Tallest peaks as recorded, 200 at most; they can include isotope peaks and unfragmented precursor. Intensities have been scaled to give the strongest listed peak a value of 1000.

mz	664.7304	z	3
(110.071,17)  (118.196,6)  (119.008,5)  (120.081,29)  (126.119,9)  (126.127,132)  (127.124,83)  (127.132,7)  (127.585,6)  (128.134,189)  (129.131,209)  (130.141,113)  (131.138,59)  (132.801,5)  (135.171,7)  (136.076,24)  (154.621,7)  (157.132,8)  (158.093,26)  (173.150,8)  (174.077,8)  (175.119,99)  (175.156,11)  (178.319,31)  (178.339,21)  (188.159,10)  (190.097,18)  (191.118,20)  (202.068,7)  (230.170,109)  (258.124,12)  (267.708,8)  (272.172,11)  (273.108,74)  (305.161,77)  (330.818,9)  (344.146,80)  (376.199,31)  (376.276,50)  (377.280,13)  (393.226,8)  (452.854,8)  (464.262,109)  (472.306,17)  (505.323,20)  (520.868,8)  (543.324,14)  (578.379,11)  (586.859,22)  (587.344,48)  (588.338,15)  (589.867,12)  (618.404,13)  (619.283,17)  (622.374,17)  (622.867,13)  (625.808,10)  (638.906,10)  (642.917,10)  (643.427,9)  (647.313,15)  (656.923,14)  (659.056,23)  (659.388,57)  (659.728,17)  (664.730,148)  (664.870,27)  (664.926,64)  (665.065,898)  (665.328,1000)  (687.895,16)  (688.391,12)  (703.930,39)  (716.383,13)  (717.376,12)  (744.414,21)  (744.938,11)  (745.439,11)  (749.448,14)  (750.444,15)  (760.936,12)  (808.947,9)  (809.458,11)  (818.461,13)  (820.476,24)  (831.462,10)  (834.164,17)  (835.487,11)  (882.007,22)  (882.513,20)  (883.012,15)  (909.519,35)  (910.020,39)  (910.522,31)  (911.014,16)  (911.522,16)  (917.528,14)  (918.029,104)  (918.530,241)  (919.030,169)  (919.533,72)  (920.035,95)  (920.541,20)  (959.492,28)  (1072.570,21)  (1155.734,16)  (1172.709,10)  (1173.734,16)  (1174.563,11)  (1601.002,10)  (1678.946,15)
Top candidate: NK[TMT6plex]DEVK[TMT6plex]AMIEK[TMT6plex] (prob. 0.90)
Monoisotopic mass: 1991.1694 Da
Explained intensity: 25%
Cleavages seen: 8 of 10
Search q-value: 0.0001
Protein: Poly [ADP-ribose] polymerase 1 (PARP1, P09874)
Residues: 404-414
Species: Homo sapiens
Observed mass: 1991.169 Da
Peak labels: 376.276 = y1, 505.323 = y2, 618.404 = y3, 749.448 = y4, 820.476 = y5, 638.906 = y7 2+, 760.936 = y9 2+, 472.306 = b2, 587.344 = b3, 716.383 = b4, 1172.709 = b6, 586.859 = b6 2+, 622.374 = b7 2+, 687.895 = b8 2+, 808.947 = b10 2+, 659.056 = parent-NH3 3+, 664.730 = parent 3+, 230.170 = tag ion, 126.119 = tag reporter, 126.127 = tag reporter, 127.124 = tag reporter, 127.132 = tag reporter, 128.134 = tag reporter, 129.131 = tag reporter, 130.141 = tag reporter, 131.138 = tag reporter, 377.280 = y1 isotope, 688.391 = b8 2+ isotope

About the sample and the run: The material is from Homo sapiens. Experimental condition: material: cultured cells. Digestion: trypsin. Recorded with HCD fragmentation (instrument: Orbitrap Fusion Lumos).